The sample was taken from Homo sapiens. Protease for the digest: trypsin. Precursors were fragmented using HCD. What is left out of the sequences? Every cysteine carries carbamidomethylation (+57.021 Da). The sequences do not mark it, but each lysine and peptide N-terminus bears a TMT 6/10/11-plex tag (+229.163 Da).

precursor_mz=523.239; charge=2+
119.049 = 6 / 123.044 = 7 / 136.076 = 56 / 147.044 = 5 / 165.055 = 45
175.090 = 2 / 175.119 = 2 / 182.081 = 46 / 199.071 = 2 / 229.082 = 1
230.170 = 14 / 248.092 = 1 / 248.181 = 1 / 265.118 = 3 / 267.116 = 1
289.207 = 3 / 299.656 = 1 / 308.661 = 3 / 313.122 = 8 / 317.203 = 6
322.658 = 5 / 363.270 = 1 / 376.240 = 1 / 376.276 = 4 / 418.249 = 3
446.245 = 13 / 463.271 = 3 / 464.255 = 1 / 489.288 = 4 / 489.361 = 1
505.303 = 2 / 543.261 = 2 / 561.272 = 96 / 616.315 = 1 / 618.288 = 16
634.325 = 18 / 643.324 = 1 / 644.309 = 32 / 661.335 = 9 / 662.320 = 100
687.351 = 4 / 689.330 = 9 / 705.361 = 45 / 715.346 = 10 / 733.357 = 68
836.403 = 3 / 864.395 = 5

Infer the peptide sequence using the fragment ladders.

Precursor (2+) at m/z 523.239: neutral mass 1044.463 Da.

b series, N-terminal residue first, counted from a proton (1.007):
b1 317.203: +316.196 = S with the terminal +229.16
b2 446.245: +129.042 = E
b3 561.272: +115.027 = D
b4 662.320: +101.048 = T
b5 733.357: +71.037 = A
b6 864.395: +131.038 = M
How far from the last b ion to MH+ minus water? 163.07 = Y

The matched sequence, SEDTAMY, has a theoretical mass of 1044.464 Da.

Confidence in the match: very strong, 99%
Peak annotations:
662.320  b4
561.272  b3
733.357  b5
136.076  immonium Y
182.081  y1
705.361  a5
644.309  b4-H2O
634.325  a4
230.170  whole tag
446.245  b2
715.346  b5-H2O
313.122  y2
317.203  b1
864.395  b6
836.403  a6
418.249  a2
289.207  a1
543.261  b3-H2O